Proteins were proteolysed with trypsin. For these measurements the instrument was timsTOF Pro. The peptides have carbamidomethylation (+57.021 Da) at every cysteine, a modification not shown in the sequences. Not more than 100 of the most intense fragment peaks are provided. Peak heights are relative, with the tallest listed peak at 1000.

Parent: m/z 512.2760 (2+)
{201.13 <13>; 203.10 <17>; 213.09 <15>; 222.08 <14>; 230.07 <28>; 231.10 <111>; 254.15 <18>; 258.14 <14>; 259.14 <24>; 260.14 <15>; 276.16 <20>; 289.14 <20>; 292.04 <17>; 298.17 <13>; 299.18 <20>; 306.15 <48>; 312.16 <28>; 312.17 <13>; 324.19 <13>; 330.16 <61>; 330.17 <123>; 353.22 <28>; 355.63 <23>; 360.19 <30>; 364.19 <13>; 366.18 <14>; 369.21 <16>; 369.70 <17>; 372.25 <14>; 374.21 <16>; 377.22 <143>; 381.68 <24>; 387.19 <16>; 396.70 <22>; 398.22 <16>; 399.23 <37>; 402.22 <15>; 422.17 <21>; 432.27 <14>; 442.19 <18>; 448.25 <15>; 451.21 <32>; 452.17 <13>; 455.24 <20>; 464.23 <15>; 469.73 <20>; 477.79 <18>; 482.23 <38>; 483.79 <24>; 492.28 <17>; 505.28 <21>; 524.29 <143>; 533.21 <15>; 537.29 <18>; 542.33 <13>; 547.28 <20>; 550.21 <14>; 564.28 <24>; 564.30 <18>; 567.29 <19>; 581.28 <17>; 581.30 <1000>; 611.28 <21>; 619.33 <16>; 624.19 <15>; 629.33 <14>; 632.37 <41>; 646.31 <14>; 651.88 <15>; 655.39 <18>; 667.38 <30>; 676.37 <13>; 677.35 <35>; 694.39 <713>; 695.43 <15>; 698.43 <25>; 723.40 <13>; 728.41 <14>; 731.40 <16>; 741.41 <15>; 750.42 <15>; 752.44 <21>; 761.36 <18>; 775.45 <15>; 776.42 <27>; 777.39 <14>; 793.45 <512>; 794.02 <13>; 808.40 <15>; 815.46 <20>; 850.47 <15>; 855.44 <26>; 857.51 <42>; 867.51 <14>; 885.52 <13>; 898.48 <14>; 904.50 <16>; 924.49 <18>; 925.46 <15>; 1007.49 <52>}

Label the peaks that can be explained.
276.16 y2, 377.22 y3, 524.29 y4, 581.30 y5, 694.39 y6, 793.45 y7, 231.10 b2, 330.17 b3, 259.14 y2-NH3, 360.19 y3-NH3, 564.28 y5-NH3, 676.37 y6-H2O, 677.35 y6-NH3, 775.45 y7-H2O, 776.42 y7-NH3, 904.50 y8-H2O, 213.09 b2-H2O, 312.16 b3-H2O, 629.33 b6-H2O, 203.10 a2, 306.15 internal GFT

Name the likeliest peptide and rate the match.
#1 TEVLGFTTR | firm

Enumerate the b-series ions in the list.
b2 and b3.

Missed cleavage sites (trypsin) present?
The peptide contains none.

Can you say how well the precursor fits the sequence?
A theoretical m/z of 512.2771 puts the error at -2.2 ppm.